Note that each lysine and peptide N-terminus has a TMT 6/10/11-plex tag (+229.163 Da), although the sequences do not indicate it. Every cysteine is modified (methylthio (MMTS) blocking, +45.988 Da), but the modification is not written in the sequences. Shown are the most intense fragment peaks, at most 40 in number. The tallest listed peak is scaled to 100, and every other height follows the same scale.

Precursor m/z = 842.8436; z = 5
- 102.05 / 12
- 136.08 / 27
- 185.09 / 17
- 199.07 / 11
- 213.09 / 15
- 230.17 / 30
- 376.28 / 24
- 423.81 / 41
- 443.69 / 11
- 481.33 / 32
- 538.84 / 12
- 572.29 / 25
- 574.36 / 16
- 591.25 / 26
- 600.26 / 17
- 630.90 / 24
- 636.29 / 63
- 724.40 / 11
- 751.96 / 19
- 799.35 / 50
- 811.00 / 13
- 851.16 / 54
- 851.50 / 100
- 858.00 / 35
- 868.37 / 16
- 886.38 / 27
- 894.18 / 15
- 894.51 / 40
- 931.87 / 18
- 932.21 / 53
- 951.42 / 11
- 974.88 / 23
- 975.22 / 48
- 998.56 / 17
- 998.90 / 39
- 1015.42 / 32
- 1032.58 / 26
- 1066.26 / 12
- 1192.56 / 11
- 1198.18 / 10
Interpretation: GM[Oxidation]SDYSETTAEIEPVERLEIPDLELADDLKK
Conf.: 0.99
Formula: C175[13C]12H304N39[15N]3O64S
Precursor error: -1.0 ppm
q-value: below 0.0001
From protein: Titin (Ttn, A2ASS6)
Order not fixed by the main ion series: G1-D4, P14-I20, P21-D22, L23-E24, L29-K30
Ions assigned: 376.28 [y1] | 423.81 [y3^2+] | 481.33 [y4^2+] | 538.84 [y5^2+] | 574.36 [y6^2+] | 630.90 [y7^2+] | 751.96 [y9^2+] | 858.00 [y11^2+] | 851.16 [y18^3+] | 894.18 [y19^3+] | 931.87 [y20^3+] | 974.88 [y21^3+] | 998.56 [y22^3+] | 636.29 [b4] | 799.35 [b5] | 886.38 [b6] | 1015.42 [b7] | 572.29 [b4-CH4SO] | 868.37 [b6-H2O] | 951.42 [b7-CH4SO] | 185.09 [internal PD-CO] | 213.09 [internal PD] | 724.40 [internal PVERLE] | 102.05 [imm(E)] | 136.08 [imm(Y)] | 230.17 [intact tag] | 851.50 [y18^3+ iso1] | 894.51 [y19^3+ iso1] | 932.21 [y20^3+ iso1] | 975.22 [y21^3+ iso1] | 998.90 [y22^3+ iso1]

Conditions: Sample organism: Mus musculus. The sample: strain: C57BL/6J; material: quadriceps muscle; extract: TiO2 phosphopeptide enrichment (acetyl-lysine flow-through); sex: female; mixed groups: young, aged, aged + Corylin, pooled reference. Proteolysis was carried out with trypsin. Acquisition instrument: Orbitrap Fusion Lumos.